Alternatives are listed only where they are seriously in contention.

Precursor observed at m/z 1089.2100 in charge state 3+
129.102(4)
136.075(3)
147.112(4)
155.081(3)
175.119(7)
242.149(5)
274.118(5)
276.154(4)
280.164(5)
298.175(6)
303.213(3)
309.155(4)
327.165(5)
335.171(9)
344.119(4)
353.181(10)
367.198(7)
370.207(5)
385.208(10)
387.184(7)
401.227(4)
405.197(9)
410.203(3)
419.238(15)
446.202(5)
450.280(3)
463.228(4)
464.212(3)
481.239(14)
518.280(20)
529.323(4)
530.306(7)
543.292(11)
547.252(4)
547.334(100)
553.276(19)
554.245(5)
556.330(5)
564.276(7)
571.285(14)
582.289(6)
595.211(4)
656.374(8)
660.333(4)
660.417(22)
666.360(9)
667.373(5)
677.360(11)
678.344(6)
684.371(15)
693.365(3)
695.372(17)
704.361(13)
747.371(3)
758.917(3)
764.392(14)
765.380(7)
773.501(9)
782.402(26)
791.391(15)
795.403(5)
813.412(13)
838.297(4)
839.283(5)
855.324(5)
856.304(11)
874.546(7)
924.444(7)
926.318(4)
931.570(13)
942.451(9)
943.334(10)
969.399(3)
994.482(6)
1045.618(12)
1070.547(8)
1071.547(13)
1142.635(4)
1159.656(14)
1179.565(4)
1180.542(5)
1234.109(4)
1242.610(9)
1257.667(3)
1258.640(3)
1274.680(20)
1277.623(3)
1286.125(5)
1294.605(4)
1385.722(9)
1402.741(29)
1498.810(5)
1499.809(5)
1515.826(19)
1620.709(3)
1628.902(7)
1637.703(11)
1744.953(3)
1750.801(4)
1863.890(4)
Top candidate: PGPTQTLSPN(+0.98)GENNNDIIQDNNGTIIPFRK - fairly confident, 95%
Calculated monoisotopic mass: 3264.6011 Da
Intensity explained: 59%
Cleavages seen: 22 of 29
Protein: Microtubule-associated protein RP/EB family member 2 (MAPRE2, Q15555)
Location: 2-31
Species: Homo sapiens
Precursor neutral mass: 3264.608 Da
Peak labels:
147.11 y1+
303.21 y2+
450.28 y3+
547.33 y4+
660.42 y5+
773.50 y6+
874.55 y7+
931.57 y8+
1045.62 y9+
1159.66 y10+
1274.68 y11+
1402.74 y12+
1515.83 y13+
1628.90 y14+
1242.61 y22++
1286.13 y23++
155.08 b2+
353.18 b4+
481.24 b5+
582.29 b6+
695.37 b7+
782.40 b8+
994.48 b10+
1180.54 b12+
1637.70 b16+
1750.80 b17+
129.10 y1-H2O+
529.32 y4-H2O+
530.31 y4-NH3+
1142.64 y10-NH3+
1257.67 y11-NH3+
1385.72 y12-NH3+
693.37 y12-NH3++
1498.81 y13-NH3+
335.17 b4-H2O+
463.23 b5-H2O+
464.21 b5-NH3+
564.28 b6-H2O+
677.36 b7-H2O+
678.34 b7-NH3+
764.39 b8-H2O+
765.38 b8-NH3+
667.37 a7+
242.15 int. IQ
280.16 int. LSP-H2O
298.18 int. LSP
309.16 int. PTQ-H2O
327.17 int. PTQ
344.12 int. NND
401.23 int. PFR
1499.81 y13-NH3+ M+1

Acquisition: Sample species: Homo sapiens. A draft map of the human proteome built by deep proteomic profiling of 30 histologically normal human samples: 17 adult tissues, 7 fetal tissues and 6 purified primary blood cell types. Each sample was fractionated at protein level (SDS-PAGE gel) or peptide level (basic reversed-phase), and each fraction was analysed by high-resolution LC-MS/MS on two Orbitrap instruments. Experimental condition: clinical group: histologically normal; time: fetal; material: heart; extract: basic reversed-phase peptide fractionation; method: basic reversed-phase fractionation, LTQ Orbitrap Elite; fraction: 03. Proteolytic enzyme: trypsin. How were the ions fragmented? By HCD.